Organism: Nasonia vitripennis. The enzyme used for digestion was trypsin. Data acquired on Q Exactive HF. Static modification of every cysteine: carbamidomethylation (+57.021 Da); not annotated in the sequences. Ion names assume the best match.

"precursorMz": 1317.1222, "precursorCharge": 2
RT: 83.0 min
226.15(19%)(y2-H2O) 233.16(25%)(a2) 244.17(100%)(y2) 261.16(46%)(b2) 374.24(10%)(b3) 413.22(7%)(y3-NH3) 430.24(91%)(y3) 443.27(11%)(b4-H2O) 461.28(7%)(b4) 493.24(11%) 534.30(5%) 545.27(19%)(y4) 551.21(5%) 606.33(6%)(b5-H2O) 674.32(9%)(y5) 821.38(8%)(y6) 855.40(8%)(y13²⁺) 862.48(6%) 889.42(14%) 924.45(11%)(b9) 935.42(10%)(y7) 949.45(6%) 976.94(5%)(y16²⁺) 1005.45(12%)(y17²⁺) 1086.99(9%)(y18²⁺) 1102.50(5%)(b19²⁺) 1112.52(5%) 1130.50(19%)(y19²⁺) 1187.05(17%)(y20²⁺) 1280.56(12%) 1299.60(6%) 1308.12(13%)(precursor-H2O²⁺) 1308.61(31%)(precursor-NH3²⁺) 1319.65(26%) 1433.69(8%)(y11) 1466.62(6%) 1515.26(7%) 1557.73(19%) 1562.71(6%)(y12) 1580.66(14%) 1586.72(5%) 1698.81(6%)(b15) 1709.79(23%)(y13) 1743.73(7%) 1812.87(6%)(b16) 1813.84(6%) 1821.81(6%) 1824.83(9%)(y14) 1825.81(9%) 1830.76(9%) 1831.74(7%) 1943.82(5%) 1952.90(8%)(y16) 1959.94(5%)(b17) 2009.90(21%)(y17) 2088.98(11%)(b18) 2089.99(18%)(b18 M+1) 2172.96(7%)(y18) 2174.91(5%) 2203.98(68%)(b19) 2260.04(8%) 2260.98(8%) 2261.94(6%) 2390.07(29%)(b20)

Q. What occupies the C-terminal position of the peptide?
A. Lysine, written K.

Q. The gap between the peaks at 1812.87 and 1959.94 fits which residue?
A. The interval measures 147.07 and matches phenylalanine (F), residue mass 147.07.

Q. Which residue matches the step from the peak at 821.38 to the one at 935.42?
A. The spacing of 114.04 matches asparagine (N), whose residue mass is 114.04.

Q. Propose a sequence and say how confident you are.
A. FLLSYGGADFEDNRINFEDWPK
Probability: 98%
Other possibilities: nothing close

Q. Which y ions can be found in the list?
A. y2, y3, y4, y5, y6, y7, y11, y12, y13, y14, y16, y17, y18, y19 and y20.

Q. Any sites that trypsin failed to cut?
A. The peptide has 1, after R14.

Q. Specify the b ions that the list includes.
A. b2, b3, b4, b9, b15, b16, b17, b18, b19 and b20.